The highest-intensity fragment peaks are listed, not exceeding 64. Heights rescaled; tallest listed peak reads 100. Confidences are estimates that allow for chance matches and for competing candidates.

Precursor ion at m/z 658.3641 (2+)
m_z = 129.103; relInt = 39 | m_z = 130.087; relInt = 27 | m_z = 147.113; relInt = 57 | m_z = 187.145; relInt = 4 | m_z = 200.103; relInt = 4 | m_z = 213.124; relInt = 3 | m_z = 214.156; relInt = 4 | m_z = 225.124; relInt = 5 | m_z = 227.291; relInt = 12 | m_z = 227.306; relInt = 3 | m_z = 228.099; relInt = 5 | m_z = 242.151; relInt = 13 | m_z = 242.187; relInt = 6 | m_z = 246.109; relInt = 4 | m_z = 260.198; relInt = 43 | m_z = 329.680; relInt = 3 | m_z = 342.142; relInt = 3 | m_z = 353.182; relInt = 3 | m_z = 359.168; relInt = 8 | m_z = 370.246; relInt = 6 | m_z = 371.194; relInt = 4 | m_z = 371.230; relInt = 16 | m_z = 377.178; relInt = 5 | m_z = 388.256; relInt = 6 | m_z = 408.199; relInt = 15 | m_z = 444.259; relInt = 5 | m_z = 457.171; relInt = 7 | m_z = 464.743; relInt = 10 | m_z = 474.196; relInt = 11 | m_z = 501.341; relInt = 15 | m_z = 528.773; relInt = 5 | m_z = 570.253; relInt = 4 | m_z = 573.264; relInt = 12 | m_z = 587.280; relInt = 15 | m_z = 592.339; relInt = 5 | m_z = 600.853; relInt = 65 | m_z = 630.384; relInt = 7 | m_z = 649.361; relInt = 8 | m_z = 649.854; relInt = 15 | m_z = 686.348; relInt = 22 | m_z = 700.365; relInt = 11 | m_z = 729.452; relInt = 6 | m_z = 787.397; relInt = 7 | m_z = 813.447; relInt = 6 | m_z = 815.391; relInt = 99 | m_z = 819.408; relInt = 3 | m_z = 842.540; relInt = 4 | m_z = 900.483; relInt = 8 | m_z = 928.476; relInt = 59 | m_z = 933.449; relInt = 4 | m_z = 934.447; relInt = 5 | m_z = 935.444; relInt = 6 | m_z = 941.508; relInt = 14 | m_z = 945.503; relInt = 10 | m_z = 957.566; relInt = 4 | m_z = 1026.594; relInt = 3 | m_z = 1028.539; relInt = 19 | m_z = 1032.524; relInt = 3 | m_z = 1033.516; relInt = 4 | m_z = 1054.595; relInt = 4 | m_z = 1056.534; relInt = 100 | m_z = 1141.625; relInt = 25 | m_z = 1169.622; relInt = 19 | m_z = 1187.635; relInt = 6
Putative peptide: DSRDIVELQLK, probability 99%
Modifications: none; Calculated mass: 1314.7143 Da; Mass error: -0.5 ppm; Matched intensity: 84%; Bonds covered: 9 of 10; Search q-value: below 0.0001; Specificity: one end was not made by the enzyme; Stretches of unproven order: S2-R3
Marked peaks:
ion	m/z
b9+	1056.534
b7+	815.391
y10++	600.853
b8+	928.476
y1+	147.113
y2+	260.198
y1-H2O+	129.103
y1-NH3+	130.087
a10+	1141.625
b6+	686.348
b10+	1169.622
a9+	1028.539
y3-NH3+	371.230
y4+	501.341
b5+	587.280
b7++	408.199
precursor-NH3++	649.854
internal-LQ	242.151
b4+	474.196
b8++	464.743
a8+	900.483
b3+	359.168
precursor-H2O++	649.361
a7+	787.397
b4-NH3+	457.171
y5+	630.384
y6+	729.452
y3+	388.256
y2-H2O+	242.187
y3-H2O+	370.246
b9++	528.773
y10-NH3++	592.339
internal-ELQ	371.194
y7+	842.540
internal-LQ-CO	214.156
y8+	957.566
b5-NH3+	570.253
internal-ELQ-H2O	353.182
b3-NH3+	342.142

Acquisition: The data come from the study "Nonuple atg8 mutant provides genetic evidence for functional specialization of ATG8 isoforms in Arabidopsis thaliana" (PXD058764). The specimen is from Arabidopsis thaliana. Recorded for this sample: strain: Col-0; material: seedlings, 7-day-old; extract: streptavidin pull-down of biotinylated proteins, on-bead trypsin digest. Proteolysis: trypsin. Spectra were acquired by HCD fragmentation; the instrument was Orbitrap Exploris 480.